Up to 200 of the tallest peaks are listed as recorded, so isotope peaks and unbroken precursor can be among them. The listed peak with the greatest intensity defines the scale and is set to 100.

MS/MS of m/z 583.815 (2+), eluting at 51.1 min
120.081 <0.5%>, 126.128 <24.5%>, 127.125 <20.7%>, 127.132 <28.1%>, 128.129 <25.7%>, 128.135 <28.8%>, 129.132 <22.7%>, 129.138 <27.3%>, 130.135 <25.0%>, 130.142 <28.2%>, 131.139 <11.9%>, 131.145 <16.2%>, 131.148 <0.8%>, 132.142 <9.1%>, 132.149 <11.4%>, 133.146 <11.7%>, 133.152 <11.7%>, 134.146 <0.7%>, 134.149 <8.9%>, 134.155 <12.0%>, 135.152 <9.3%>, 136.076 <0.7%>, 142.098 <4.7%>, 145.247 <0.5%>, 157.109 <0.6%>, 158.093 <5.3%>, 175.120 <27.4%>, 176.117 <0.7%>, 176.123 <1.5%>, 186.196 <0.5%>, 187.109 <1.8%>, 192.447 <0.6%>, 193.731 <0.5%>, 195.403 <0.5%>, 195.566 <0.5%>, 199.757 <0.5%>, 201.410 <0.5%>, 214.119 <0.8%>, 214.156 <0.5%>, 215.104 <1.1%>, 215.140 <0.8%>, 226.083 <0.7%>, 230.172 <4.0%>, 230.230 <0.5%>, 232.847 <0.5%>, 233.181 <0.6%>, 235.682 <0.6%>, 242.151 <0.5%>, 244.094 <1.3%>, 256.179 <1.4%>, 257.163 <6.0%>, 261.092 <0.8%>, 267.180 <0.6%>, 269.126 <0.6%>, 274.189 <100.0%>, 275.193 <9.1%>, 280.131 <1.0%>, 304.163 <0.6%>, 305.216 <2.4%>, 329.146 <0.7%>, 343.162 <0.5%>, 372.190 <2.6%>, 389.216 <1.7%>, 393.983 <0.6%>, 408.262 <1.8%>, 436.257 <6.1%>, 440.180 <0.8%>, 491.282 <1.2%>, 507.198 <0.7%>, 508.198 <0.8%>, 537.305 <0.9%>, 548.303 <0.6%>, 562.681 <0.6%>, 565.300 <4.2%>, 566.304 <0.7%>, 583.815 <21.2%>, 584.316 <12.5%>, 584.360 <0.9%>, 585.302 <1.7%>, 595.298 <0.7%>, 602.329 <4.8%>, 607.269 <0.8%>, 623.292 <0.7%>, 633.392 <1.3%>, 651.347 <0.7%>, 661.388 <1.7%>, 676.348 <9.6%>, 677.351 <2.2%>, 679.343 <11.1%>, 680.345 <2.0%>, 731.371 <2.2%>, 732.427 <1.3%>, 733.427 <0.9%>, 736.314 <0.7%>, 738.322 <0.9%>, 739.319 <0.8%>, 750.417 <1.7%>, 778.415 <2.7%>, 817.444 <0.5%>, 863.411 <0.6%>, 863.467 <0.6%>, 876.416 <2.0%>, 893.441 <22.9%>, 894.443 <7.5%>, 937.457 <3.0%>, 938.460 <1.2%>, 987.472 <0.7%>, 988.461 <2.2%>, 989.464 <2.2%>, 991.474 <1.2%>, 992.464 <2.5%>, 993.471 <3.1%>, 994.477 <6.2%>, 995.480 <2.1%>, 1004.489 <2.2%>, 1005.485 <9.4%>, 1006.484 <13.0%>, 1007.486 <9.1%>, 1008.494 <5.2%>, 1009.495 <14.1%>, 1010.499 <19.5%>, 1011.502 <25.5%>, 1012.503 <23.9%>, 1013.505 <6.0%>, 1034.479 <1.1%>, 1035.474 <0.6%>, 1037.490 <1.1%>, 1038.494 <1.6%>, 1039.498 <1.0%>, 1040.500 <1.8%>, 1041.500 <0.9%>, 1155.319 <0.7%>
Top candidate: (+304.21)-MENVDVR
Confidence in the match: firm, 99%
Mods: a TMTpro tag on the N-terminus | Formula: C42[13C]7H84N12[15N]2O16S | Theoretical neutral mass: 1165.6086 Da | Protein's organism: Mus musculus | Observed mass: 1165.615 Da | Order not fixed by the main ion series: none
Ion assignments:
175.12	y1 +R
274.19	y2 +V
389.22	y3 +D
602.33	y5 +NV
731.37	y6 +E
436.26	b1 +(+304.21)-M
565.30	b2 +E
679.34	b3 +N
778.42	b4 +V
893.44	b5 +D
157.11	y1-H2O
158.09	y1-NH3
256.18	y2-H2O
257.16	y2-NH3
372.19	y3-NH3
876.42	b5-NH3
408.26	a1
537.31	a2
651.35	a3
750.42	a4
583.82	prec²⁺
187.11	VD-CO internal
214.12	NV internal
215.10	VD internal
226.08	EN-H2O internal
244.09	EN internal
329.15	NVD internal
343.16	ENV internal
305.22	cleaved tag
126.13	tag reporter
127.13	tag reporter
127.13	tag reporter
128.13	tag reporter
128.14	tag reporter
129.13	tag reporter
129.14	tag reporter
130.14	tag reporter
130.14	tag reporter
131.14	tag reporter
131.15	tag reporter
131.15	tag reporter
132.14	tag reporter
132.15	tag reporter
133.15	tag reporter
133.15	tag reporter
134.15	tag reporter
134.15	tag reporter
134.16	tag reporter
135.15	tag reporter
176.12	y1 M+1
275.19	y2 M+1
566.30	b2 M+1
584.32	prec²⁺ M+1
680.35	b3 M+1
894.44	b5 M+1

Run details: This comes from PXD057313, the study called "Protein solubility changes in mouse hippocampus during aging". Biological source: Mus musculus. Hippocampal tissue fractions run on short gels, in-gel trypsin digestion, TMT18-plex labelling, pooled, basic pH RP fractionation, nano C18 90 min gradient LC-MS/MS on Orbitrap Exploris 480, data-dependent HCD. Proteins were digested with trypsin. How were the spectra acquired? On Orbitrap Exploris 480, using HCD.